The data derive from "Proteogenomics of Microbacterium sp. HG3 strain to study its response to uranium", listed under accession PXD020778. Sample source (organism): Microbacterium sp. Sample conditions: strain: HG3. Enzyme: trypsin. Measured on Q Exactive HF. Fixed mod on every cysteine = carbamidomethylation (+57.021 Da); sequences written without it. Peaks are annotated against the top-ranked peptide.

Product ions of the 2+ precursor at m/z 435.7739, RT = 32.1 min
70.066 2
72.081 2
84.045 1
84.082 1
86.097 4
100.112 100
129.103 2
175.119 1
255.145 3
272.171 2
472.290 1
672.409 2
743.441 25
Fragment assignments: 86.097 [imm L/I], 72.081 [imm V], 70.066 [imm P], 175.119 [y(1)]
Possible sequences:
  SIVLPVSR, tentative, 60%
  other, tentative, 40%
Measured neutral mass: 869.533 Da